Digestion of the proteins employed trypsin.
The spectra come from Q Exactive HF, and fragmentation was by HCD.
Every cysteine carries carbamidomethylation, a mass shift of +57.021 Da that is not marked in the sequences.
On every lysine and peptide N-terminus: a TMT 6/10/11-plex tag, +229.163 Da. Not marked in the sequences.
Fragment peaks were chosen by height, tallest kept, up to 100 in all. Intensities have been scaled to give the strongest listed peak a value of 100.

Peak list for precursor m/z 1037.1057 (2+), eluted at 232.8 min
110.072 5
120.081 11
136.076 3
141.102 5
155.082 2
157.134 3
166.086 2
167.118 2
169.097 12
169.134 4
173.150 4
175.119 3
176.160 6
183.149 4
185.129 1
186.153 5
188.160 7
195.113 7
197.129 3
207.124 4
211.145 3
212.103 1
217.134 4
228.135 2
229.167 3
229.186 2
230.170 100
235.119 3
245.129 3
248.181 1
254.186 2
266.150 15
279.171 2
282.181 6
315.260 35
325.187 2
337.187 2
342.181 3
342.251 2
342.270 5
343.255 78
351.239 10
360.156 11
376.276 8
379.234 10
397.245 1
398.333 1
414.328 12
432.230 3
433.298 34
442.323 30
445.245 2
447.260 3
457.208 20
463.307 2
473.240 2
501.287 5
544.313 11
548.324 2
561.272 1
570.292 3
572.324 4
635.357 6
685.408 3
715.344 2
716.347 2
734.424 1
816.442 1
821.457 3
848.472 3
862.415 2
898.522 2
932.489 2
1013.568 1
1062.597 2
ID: LVPPFDILQSVSDGK
Confidence in the match: 99%
Modified residues: only the fixed ones | Molecular formula: C90[13C]8H159N19[15N]2O27 | Theoretical neutral mass: 2072.1923 Da | Explained intensity: 64% | Measured neutral mass: 2072.197 Da
Fragment annotation:
- 120.081: imm F
- 230.170: intact tag
- 315.260: a1
- 342.181: int(PPF)
- 343.255: b1
- 360.156: int(PFD)
- 376.276: y1
- 414.328: a2
- 433.298: y2
- 442.323: b2
- 457.208: int(PPFD)
- 473.240: int(PFDI)
- 548.324: y3
- 570.292: int(PPFDI)
- 635.357: y4
- 734.424: y5
- 816.442: y13^2
- 821.457: y6
- 898.522: b6
- 932.489: y7-NH3
- 1062.597: y8